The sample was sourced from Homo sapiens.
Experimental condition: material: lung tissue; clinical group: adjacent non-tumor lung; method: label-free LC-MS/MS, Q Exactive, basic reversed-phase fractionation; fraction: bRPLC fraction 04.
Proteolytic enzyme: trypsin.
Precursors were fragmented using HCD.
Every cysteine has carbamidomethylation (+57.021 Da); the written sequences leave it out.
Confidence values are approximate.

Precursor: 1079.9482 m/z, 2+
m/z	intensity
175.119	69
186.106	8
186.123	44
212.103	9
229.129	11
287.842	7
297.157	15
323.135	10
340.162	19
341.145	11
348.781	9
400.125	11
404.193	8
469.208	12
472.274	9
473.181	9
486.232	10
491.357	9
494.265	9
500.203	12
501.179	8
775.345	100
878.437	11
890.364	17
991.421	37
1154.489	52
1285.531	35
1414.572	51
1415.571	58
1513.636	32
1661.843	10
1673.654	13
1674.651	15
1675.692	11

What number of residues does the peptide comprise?
17 residues.

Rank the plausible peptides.
1) [+43.0058]-GKEQCVEMYTDGQWNDR, very high

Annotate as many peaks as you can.
775.35 is y6; 175.12 is y1; 1415.57 is y11 isotope; 1154.49 is y9; 1414.57 is y11; 991.42 is y8; 1285.53 is y10; 1513.64 is y12; 340.16 is b3-H2O; 890.36 is y7; 1674.65 is y13 isotope; 1673.65 is y13; 469.21 is b4-NH3; 341.15 is b3-NH3; 229.13 is b2; 486.23 is b4; 212.10 is b2-NH3; 404.19 is y3

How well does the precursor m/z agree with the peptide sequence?
Theoretical m/z 1079.9495; mass error -1.2 ppm.

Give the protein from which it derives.
Pulmonary surfactant-associated protein A1 (SFTPA1, Q8IWL2), residues 220 to 236 (shared; other genes: 1).

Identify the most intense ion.
m/z 775.345: y6, the last 6 residues (GQWNDR), charge 1+.